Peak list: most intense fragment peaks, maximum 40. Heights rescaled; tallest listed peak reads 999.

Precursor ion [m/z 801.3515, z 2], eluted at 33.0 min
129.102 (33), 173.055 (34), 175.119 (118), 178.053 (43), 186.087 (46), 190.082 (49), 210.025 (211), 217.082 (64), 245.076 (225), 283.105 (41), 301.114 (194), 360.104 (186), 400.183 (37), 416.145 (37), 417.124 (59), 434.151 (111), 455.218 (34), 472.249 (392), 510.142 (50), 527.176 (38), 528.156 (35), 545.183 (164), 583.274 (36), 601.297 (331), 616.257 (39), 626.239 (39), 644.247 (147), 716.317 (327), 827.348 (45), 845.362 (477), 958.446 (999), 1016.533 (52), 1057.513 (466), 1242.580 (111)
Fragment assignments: 175.119 = y1 +R | 472.249 = y4 +PAE | 601.297 = y5 +E | 716.317 = y6 +D | 845.362 = y7 +E | 958.446 = y8 +L | 1057.513 = y9 +V | 1242.580 = y11 +GQ | 245.076 = b2 +DE | 360.104 = b3 +D | 417.124 = b4 +G | 545.183 = b5 +Q | 644.247 = b6 +V | 455.218 = y4-NH3 | 583.274 = y5-H2O | 827.348 = y7-H2O | 527.176 = b5-H2O | 528.156 = b5-NH3 | 626.239 = b6-H2O | 217.082 = a2 | 616.257 = a6 | 173.055 = internal DG | 186.087 = internal GQ | 301.114 = internal DGQ | 400.183 = internal DGQV
Peptide call: DEDGQVLEDEPAER 99%
Modifications: none | Molecular formula: C64H100N18O30 | Calculated monoisotopic mass: 1600.6853 Da | Precursor error: +2.0 ppm | Intensity explained: 88% | Bonds covered: 10 of 13 | Protein match: Abasic site processing protein (RAM_40995, A0A9R0P5G5) | Organism: Amycolatopsis mediterranei | Neutral mass: 1600.688 Da

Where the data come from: The specimen is from Amycolatopsis mediterranei S699. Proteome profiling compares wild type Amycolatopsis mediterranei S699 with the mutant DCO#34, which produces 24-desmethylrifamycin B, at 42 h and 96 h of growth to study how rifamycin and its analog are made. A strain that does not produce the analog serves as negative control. Experimental condition: material: cells. Proteolysis: trypsin. The experiment used Q Exactive as its mass spectrometer.